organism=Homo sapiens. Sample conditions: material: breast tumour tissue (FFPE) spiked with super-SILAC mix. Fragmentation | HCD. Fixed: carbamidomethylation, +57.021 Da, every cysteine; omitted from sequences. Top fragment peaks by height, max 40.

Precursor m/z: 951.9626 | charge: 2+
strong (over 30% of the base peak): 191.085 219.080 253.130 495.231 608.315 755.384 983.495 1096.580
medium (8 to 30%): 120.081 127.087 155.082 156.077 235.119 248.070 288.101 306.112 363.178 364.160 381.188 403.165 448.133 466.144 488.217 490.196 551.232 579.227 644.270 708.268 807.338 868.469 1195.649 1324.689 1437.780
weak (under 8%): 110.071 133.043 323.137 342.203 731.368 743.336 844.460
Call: M(ox)ASCLEVLDLFLNQPH, almost certain, 99%
Mods: oxidation on M1
Formula: C83H131N21O26S2
Calculated monoisotopic mass: 1901.9016 Da
Explained intensity: 95%
Protein: Fatty acid synthase (FASN, P49327)
Residues: 2088-2103
Protein's organism: Homo sapiens
Residues the ladder does not order: M1-A2
Matched peaks: 156.077 y1+, 253.130 y2+, 381.188 y3+, 495.231 y4+, 608.315 y5+, 755.384 y6+, 868.469 y7+, 983.495 y8+, 1096.580 y9+, 1195.649 y10+, 1324.689 y11+, 1437.780 y12+, 219.080 b2+, 306.112 b3+, 466.144 b4+, 579.227 b5+, 708.268 b6+, 807.338 b7+, 235.119 y2-H2O+, 363.178 y3-H2O+, 364.160 y3-NH3+, 155.082 b2-CH4SO+, 288.101 b3-H2O+, 448.133 b4-H2O+, 644.270 b6-CH4SO+, 743.336 b7-CH4SO+, 191.085 a2+, 551.232 a5+, 248.070 internal SC, 342.203 internal LEV, 403.165 internal CLE, 490.196 internal SCLE, 110.071 immonium H, 120.081 immonium F, 133.043 immonium C(cam)